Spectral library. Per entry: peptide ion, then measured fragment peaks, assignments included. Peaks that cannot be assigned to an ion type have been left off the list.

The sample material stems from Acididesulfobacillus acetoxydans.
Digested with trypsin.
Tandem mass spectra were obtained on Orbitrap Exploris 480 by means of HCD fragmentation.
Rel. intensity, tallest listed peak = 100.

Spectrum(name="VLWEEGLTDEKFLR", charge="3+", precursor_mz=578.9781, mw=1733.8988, mzs=[120.081,159.093,175.120,185.166,213.162,454.748,539.802,595.319,604.326,659.838,668.847,692.417,753.375,761.882,807.446,818.439,908.486,1078.596,1207.652], intensities=[20.06,38.49,52.73,100.00,31.47,10.75,15.46,13.27,30.45,27.65,33.24,14.85,19.44,45.14,16.55,17.12,25.01,26.95,26.19], annotation=["immonium F","immonium W","y1","a2","b2","y7^2","y9^2","y10-H2O^2","y10^2","y11-H2O^2","y11^2","y5","y12-NH3^2","y12^2","y6","y13^2","y7","y9","y10"])
Reliability: 99%

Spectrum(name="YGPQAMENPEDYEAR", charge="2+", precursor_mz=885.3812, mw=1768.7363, mzs=[175.121,226.122,283.143,297.159,538.264,775.342,879.392,993.452,1122.469,1253.518,1324.561], intensities=[23.13,41.97,15.83,24.20,23.98,68.54,100.00,50.64,70.18,87.16,75.92], annotation=["y1","int PQ","int GPQ","int PQA","y4","y13^2","y7","y8","y9","y10","y11"])
Reliability: 99%

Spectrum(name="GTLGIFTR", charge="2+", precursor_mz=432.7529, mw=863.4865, mzs=[120.081,131.082,141.066,143.119,158.094,159.077,171.113,175.120,187.145,215.140,254.151,258.160,259.142,268.664,272.163,276.168,284.200,311.173,329.182,353.717,406.210,423.237,423.749,536.321,576.319,593.343,706.428], intensities=[8.47,11.26,5.86,4.63,1.16,11.99,3.41,9.02,4.23,3.35,10.17,1.17,2.75,2.19,1.28,4.79,1.48,2.81,3.89,1.52,3.89,32.28,2.43,18.23,1.16,100.00,32.86], annotation=["immonium F","a2","b2-H2O","int LG-CO","y1-NH3","b2","int LG","y1","int TL-CO","int TL","b3-H2O","y2-H2O","y2-NH3","y4^2","b3","y2","int LGI","b4-H2O","b4","y6^2","y3-NH3","y3","p-H2O^2","y4","y5-NH3","y5","y6"])
Reliability: 99%

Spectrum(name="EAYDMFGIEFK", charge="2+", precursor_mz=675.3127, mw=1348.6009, mzs=[102.056,104.053,120.082,129.103,136.076,147.115,173.094,183.077,201.088,423.221,461.173,593.334,740.405,871.445,986.473,1149.543], intensities=[21.87,22.19,49.67,100.00,83.21,22.68,40.53,15.36,22.35,17.25,31.15,32.49,35.92,27.11,35.76,26.47], annotation=["a1","immonium M","immonium F","y1-H2O","immonium Y","y1","a2","b2-H2O","b2","y3","b4-H2O","y5","y6","y7","y8","y9"])
Reliability: 99%

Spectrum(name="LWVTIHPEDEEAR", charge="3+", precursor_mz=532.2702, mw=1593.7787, mzs=[102.056,110.072,159.093,175.120,201.125,246.158,258.162,272.177,286.158,300.173,352.199,387.206,423.189,451.267,482.715,491.716,504.244,598.785,619.272,648.318,741.359,748.317,845.366,982.429,1196.564], intensities=[4.32,37.60,10.10,14.61,4.32,11.80,6.06,23.32,3.99,18.24,7.00,4.06,7.86,10.96,6.96,26.49,6.87,13.53,5.93,34.86,6.56,6.55,100.00,19.08,5.67], annotation=["immonium E","immonium H","immonium W","y1","int VT","y2","int WV-CO","a2","int WV","b2","int TIH","int WVT","y7^2","int VTIH","y8-H2O^2","y8^2","y4","y10^2","y5","y11^2","y12^2","y6","y7","y8","y10"])
Reliability: 99%